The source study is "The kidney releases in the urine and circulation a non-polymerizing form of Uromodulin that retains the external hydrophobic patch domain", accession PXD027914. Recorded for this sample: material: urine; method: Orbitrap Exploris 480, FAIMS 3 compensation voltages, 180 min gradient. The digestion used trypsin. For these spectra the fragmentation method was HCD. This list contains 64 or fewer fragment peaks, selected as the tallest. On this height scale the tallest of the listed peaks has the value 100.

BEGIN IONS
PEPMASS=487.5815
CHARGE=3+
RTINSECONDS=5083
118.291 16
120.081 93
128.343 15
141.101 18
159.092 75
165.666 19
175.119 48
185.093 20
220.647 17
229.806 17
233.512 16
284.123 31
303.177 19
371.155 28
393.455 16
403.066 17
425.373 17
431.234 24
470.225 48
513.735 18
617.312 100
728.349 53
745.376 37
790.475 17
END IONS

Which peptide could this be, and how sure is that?
SPADVFVQWQQR (firm, 99%)

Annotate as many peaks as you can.
Imm-F = 120.081, Imm-W = 159.092, y1 = 175.119, b2 = 185.093, internal PAD = 284.123, y2 = 303.177, b4 = 371.155, y3 = 431.234, b5 = 470.225, y4 = 617.312, y5-NH3 = 728.349, y5 = 745.376

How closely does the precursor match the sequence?
From the calculated m/z, 487.5809, an error of +1.3 ppm follows.